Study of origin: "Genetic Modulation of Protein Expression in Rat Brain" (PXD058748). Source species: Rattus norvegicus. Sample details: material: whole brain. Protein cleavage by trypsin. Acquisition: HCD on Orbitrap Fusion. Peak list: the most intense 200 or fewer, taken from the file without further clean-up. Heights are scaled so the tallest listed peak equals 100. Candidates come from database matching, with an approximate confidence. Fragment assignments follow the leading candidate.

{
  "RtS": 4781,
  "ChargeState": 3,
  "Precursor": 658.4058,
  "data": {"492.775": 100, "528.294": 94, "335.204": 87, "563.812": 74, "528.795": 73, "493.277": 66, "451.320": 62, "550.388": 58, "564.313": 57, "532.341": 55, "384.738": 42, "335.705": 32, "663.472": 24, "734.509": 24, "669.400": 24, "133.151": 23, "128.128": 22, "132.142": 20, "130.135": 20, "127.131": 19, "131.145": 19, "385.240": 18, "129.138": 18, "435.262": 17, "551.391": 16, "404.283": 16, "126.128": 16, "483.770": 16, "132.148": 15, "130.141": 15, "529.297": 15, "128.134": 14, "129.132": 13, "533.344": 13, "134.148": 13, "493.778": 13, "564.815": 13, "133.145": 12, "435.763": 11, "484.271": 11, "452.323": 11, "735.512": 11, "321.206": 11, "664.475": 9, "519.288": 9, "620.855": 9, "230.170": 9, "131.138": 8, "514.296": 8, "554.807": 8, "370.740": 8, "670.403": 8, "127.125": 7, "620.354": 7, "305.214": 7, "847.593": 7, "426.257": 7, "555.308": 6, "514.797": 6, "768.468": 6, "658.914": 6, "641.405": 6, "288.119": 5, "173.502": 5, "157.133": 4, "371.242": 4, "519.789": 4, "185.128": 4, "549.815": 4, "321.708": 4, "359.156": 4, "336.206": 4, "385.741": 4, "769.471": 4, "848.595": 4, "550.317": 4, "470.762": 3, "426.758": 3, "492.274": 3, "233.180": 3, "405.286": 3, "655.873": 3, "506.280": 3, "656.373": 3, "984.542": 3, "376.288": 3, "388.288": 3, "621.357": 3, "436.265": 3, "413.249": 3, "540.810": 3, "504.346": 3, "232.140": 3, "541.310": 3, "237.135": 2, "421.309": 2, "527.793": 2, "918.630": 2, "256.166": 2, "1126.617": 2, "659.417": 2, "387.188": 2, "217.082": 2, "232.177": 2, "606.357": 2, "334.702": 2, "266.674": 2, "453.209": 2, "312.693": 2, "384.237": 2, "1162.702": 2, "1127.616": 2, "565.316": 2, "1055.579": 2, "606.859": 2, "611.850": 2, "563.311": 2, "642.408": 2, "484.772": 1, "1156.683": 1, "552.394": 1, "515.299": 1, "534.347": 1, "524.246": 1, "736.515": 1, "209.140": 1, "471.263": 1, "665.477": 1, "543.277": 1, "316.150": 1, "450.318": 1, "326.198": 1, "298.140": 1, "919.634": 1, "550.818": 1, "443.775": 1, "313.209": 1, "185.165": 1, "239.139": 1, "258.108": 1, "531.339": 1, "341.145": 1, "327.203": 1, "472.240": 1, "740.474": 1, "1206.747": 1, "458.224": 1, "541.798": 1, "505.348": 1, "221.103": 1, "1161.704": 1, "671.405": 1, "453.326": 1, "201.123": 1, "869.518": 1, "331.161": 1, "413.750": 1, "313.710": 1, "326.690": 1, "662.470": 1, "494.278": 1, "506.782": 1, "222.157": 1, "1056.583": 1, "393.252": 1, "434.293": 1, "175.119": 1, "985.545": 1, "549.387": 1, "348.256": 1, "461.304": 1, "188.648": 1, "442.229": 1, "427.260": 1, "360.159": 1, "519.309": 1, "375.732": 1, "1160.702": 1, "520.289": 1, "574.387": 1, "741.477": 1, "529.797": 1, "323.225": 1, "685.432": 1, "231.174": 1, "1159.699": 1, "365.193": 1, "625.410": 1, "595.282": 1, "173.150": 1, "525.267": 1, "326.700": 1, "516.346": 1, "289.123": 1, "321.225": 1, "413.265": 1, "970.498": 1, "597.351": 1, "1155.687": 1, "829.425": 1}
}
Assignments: 126.13 tag reporter, 127.13 tag reporter, 127.13 tag reporter, 128.13 tag reporter, 128.13 tag reporter, 129.13 tag reporter, 129.14 tag reporter, 130.14 tag reporter, 130.14 tag reporter, 131.14 tag reporter, 131.15 tag reporter, 132.14 tag reporter, 132.15 tag reporter, 133.15 tag reporter, 133.15 tag reporter, 134.15 tag reporter, 157.13 int. AL-CO, 185.13 int. AL, 201.12 int. VT, 209.14 int. HV-CO, 217.08 int. TD, 237.14 int. HV, 256.17 int. AAL, 258.11 int. DAA, 288.12 int. TDA, 289.12 int. TDA+i, 298.14 int. VTD-H2O, 305.21 intact tag, 316.15 int. VTD, 326.20 b3-H2O²⁺, 326.69 b3-NH3²⁺, 326.70 b3-H2O²⁺+i, 327.20 int. AALA, 335.20 b3²⁺, 335.71 b3²⁺+i, 336.21 b3²⁺+2i, 359.16 int. TDAA, 360.16 int. TDAA+i, 365.19 int. QHV, 375.73 b4-H2O²⁺, 376.29 a1, 384.74 b4²⁺, 385.24 b4²⁺+i, 385.74 b4²⁺+2i, 387.19 int. VTDA, 404.28 b1, 405.29 b1+i, 426.26 b5-H2O²⁺, 426.76 b5-H2O²⁺+i, 427.26 b5-H2O²⁺+2i, 434.29 y1-NH3, 435.26 b5²⁺, 435.76 b5²⁺+i, 436.27 b5²⁺+2i, 451.32 y1, 452.32 y1+i, 453.21 int. HVTD, 453.33 y1+2i, 483.77 b6-H2O²⁺, 484.27 b6-H2O²⁺+i, 484.77 b6-H2O²⁺+2i, 492.78 b6²⁺, 493.28 b6²⁺+i, 493.78 b6²⁺+2i, 494.28 b6²⁺+3i, 504.35 a2, 505.35 a2+i, 519.29 b7-H2O²⁺, 519.79 b7-H2O²⁺+i, 520.29 b7-H2O²⁺+2i, 528.29 b7²⁺, 528.80 b7²⁺+i, 529.30 b7²⁺+2i, 529.80 b7²⁺+3i, 532.34 b2, 533.34 b2+i, 534.35 b2+2i, 550.39 y2, 551.39 y2+i, 552.39 y2+2i, 554.81 b8-H2O²⁺, 555.31 b8-H2O²⁺+i, 563.81 b8²⁺, 564.31 b8²⁺+i, 564.82 b8²⁺+2i, 565.32 b8²⁺+3i, 620.35 b9²⁺, 620.86 b9²⁺+i, 621.36 b9²⁺+2i, 641.41 a3, 642.41 a3+i, 655.87 b10²⁺, 656.37 b10²⁺+i, 663.47 y3, 664.48 y3+i, 665.48 y3+2i, 669.40 b3, 670.40 b3+i, 671.41 b3+2i, 734.51 y4, 735.51 y4+i, 736.52 y4+2i, 740.47 a4, 741.48 a4+i, 768.47 b4, 769.47 b4+i, 847.59 y5, 848.60 y5+i, 869.52 b5, 918.63 y6, 919.63 y6+i, 984.54 b6, 985.55 b6+i, 1055.58 b7, 1056.58 b7+i, 1126.62 b8, 1127.62 b8+i
Peptide matches:
- [TMTpro]-VQHVTDAALAIVK[TMTpro] (prob. 99%)
Mods: a TMTpro tag on the N-terminus and a TMTpro tag on K13
Theoretical neutral mass: 1972.1966 Da
Share of listed intensity explained: 90%
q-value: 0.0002
From protein: Acylglycerol kinase, mitochondrial (Agk, D3Z9L0)
Taxon: Rattus norvegicus
Order not shown by the fragments: none